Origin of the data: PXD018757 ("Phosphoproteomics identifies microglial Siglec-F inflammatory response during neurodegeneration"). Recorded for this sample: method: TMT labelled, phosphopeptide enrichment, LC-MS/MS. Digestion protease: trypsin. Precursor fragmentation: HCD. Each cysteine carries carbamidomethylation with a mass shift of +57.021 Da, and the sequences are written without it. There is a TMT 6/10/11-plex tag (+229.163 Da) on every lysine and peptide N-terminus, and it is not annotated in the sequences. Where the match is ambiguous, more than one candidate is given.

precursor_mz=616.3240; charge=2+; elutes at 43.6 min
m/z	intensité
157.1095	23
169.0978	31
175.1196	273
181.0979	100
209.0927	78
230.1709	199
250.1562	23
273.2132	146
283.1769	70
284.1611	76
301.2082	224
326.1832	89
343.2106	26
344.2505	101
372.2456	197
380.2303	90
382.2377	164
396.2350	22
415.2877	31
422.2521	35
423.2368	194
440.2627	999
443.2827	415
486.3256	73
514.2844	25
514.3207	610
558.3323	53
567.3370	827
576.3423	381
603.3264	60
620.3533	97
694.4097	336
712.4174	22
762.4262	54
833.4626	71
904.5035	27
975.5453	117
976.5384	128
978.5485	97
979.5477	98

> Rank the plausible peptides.
AAAAPT[+79.9663]PPAR
Reliability: 99%

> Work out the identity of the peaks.
157.1095 [y1-H2O], 169.0978 [internal-AP], 175.1196 [y1], 230.1709 [cleaved tag], 273.2132 [a1], 301.2082 [b1], 326.1832 [y3-NH3], 343.2106 [y3], 344.2505 [a2], 372.2456 [b2], 415.2877 [a3], 422.2521 [y4-H2O], 423.2368 [y4-NH3], 440.2627 [y4], 443.2827 [b3], 486.3256 [a4], 514.3207 [b4], 567.3370 [p-H3PO4^2], 620.3533 [y6-H3PO4], 694.4097 [b6-H3PO4], 762.4262 [y8-H3PO4], 833.4626 [y9-H3PO4]

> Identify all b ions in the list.
b1, b2, b3 and b4.